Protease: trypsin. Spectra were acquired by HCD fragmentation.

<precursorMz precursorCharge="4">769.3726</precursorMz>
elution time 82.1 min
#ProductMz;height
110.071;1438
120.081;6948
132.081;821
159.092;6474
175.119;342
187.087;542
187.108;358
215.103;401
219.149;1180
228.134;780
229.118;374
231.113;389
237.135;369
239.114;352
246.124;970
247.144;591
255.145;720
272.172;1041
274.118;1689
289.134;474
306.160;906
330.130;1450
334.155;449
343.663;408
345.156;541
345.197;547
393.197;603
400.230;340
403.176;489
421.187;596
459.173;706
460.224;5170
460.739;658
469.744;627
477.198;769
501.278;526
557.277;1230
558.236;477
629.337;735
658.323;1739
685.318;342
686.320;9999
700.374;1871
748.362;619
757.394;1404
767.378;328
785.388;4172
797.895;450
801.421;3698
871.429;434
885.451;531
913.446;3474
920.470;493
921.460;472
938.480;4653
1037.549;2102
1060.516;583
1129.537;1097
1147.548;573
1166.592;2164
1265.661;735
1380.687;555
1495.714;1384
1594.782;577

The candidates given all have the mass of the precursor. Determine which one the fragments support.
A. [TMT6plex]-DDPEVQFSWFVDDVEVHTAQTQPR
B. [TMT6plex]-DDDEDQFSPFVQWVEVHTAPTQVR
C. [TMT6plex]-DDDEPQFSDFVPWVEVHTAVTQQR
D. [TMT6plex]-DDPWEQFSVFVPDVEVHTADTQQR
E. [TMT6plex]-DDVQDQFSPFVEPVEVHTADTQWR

Answer: A

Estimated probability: 0.99
What each peak is:
b4 686.320
imm(F) 120.081
imm(W) 159.092
b2 460.224
y8 938.480
b5 785.388
y7 801.421
b6 913.446
y10 1166.592
y9 1037.549
y6 700.374
a4 658.323
SW internal 274.118
VDD internal 330.130
imm(H) 110.071
a5 757.394
y13 1495.714
b3 557.277
FV-28 internal 219.149
b8-18 1129.537
y2 272.172
SW-28 internal 246.124
WF-28 internal 306.160
VQ internal 228.134
FVDD internal 477.198
y5 629.337
y11 1265.661
y2-17 255.145
DDVE internal 459.173
y8-18^2 460.739
y8^2 469.744
y13^2 748.362
FSW internal 421.187
FV internal 247.144
b7 1060.516
y14 1594.782
b8 1147.548
y12 1380.687
b1 345.197
a6 885.451
y4 501.278
y8-18 920.470
FSW-18 internal 403.176
y8-17 921.460
y14^2 797.895
WF internal 334.155
y15^2 871.429
VD internal 215.103
EV internal 229.118
VH internal 237.135
VD-28 internal 187.108
HT internal 239.114
y1 175.119
y3 400.230
b5-18 767.378